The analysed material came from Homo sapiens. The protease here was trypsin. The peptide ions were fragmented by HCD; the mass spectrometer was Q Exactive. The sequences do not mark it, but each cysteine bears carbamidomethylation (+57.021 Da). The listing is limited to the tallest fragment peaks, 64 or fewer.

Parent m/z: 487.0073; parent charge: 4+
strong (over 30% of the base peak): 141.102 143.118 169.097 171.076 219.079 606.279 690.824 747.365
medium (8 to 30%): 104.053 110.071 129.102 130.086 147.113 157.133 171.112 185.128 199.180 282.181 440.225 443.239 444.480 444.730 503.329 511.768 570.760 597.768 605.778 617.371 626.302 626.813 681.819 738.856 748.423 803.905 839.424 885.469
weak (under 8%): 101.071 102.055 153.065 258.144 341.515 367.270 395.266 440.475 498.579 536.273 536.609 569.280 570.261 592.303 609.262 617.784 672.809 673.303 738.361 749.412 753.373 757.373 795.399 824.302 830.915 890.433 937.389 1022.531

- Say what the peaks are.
  a2 143.118; internal-PA 169.097; y12++ 747.365; internal-PA-CO 141.102; y11++ 690.824; y13++ 803.905; y8++ 511.768; internal-IPA 282.181; H immonium 110.071; y14++ 839.424; y7 885.469; y11-H2O++ 681.819; y1-H2O 129.102; internal-AL-CO 157.133; y15++++ 444.480; y15++++ M+1 444.730; y5 617.371; b2 171.112; y10++ 626.302; y7++ 443.239; y1 147.113; y4 503.329; internal-AL 185.128; y12-NH3++ 738.856; y1-NH3 130.086; M immonium 104.053; y12-H2O++ 738.361; internal-IPAL 395.266; y13-NH3++ 795.399; y8 1022.531; y9++ 569.280; y15+++ 592.303; E immonium 102.055; y12+++ 498.579; y10-NH3++ 617.784; y14-NH3++ 830.915; y13+++ M+1 536.609; y8+++ 341.515; y13+++ 536.273

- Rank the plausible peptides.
  GIPALIENDHHMNSIRK
Assignment confidence: 99%